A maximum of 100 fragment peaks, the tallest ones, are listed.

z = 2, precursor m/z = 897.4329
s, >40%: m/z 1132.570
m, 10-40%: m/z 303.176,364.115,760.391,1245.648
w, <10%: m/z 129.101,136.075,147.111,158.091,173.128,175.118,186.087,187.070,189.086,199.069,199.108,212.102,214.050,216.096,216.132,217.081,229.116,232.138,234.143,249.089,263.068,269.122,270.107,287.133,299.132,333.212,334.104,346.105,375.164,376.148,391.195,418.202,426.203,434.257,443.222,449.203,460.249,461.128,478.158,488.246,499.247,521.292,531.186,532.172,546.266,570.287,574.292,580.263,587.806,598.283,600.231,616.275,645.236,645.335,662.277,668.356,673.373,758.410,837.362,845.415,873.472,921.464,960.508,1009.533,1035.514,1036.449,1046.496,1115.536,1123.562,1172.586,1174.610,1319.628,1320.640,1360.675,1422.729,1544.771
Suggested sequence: ANTM[Oxidation]DLPNYLVQDAGR 90%
Elemental formula: C75H120N22O27S; Error: +5.5 ppm; Explained intensity: 68%; Bonds covered: 14 of 15; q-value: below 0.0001; Protein's organism: Mytilus edulis; Neutral mass: 1792.851 Da; Residues whose order the peaks leave open: A1-N2
Fragment assignments: imm Y = 136.075; a_2 = 158.091; y_1 = 175.118; b_2 = 186.087; int DA = 187.070; int PN = 212.102; int NT = 216.096; int DL = 229.116; y_2 = 232.138; int TM[Oxidation] = 249.089; int M[Oxidation]D = 263.068; b_3-H2O = 269.122; b_3-NH3 = 270.107; b_3 = 287.133; y_3 = 303.176; int TM[Oxidation]D-H2O = 346.105; int TM[Oxidation]D = 364.115; int PNY = 375.164; int M[Oxidation]DL = 376.148; int NYL = 391.195; y_4 = 418.202; int NTM[Oxidation]D = 478.158; int LPNY = 488.246; b_5-H2O = 531.186; b_5-NH3 = 532.172; y_5 = 546.266; b_6-CH4SO = 598.283; y_6 = 645.335; b_6 = 662.277; y_7 = 758.410; y_8 = 921.464; y_9 = 1035.514; y_10-NH3 = 1115.536; y_10 = 1132.570; y_11 = 1245.648; y_12 = 1360.675

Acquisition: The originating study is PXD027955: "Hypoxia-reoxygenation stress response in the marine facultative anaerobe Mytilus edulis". Origin (species): Mytilus edulis. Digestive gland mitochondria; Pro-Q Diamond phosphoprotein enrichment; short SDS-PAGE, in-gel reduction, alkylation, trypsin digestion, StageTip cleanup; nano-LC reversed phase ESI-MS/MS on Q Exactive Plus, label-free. Sample details: material: digestive gland mitochondria; extract: phosphoprotein enrichment; treatment: hypoxia-reoxygenation (10 min anoxia, 15 min reoxygenation). The digest was prepared with trypsin.